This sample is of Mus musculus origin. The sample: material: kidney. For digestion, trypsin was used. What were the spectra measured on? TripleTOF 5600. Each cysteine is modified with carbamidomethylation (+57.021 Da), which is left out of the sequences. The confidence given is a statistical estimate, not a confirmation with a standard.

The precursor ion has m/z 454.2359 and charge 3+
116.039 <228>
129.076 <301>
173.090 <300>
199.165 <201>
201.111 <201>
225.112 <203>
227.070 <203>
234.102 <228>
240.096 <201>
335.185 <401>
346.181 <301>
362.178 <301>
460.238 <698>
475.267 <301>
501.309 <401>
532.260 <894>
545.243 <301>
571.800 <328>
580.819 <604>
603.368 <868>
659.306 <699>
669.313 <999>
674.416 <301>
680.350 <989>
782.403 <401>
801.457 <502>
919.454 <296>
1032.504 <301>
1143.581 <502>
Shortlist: {"AEQLHLHWGNR": "firm"}
Mods: none; Chemical formula: C60H89N21O16; Precursor error: +4.6 ppm; Residues the ladder does not order: A1-E2, Q3-L4, G9-R11
Fragment annotation:
y5 669.313
y4 532.260
y7(2+) 460.238
y9(2+) 580.819
y9-17 1143.581
y6 782.403
y3 346.181
a2 173.090
y7 919.454